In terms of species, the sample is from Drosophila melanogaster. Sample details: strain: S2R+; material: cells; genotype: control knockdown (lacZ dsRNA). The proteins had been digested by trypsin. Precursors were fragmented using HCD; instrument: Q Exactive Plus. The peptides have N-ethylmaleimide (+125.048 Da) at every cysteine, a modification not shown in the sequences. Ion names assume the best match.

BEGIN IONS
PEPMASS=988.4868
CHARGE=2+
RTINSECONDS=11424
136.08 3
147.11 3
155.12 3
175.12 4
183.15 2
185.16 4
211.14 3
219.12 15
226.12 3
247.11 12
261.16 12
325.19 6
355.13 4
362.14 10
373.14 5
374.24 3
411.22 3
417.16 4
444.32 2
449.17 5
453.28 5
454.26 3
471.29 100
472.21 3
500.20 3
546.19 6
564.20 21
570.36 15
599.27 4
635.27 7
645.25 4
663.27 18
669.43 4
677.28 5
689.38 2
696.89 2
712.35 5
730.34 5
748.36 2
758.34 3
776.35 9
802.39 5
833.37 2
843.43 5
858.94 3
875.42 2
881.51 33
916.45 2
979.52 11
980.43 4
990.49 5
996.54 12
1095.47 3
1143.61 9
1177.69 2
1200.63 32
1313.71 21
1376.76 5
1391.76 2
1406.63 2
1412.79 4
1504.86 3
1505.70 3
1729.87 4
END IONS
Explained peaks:
147.11  y1
183.15  internal-PL-CO
211.14  internal-PL
219.12  a2
247.11  b2
261.16  y2
325.19  internal-PLN
362.14  b3
374.24  y3
411.22  internal-PDVV
417.16  internal-VDSD
449.17  b4
453.28  y4-H2O
454.26  y4-NH3
471.29  y4
500.20  b5-CH4SO
546.19  b5-H2O
564.20  b5
570.36  y5
599.27  b6-CH4SO
635.27  a6
645.25  b6-H2O
663.27  b6
669.43  y6
712.35  b7-CH4SO
748.36  a7
758.34  b7-H2O
776.35  b7
833.37  b8
881.51  y8
916.45  b9-CH4SO
980.43  b9
996.54  y9
1095.47  b10
1143.61  y10
1200.63  y11
1313.71  y12
1406.63  b13
1412.79  y13
1505.70  b14
1729.87  y16
First choice: M(+15.99)VDSDVLGFDPDVVPLNK (confident)
Molecular formula: C87H138N20O30S; Precursor mass error: -0.9 ppm; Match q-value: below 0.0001; Neutral mass: 1974.959 Da; Residues the ladder does not order: M1-V2, P11-D12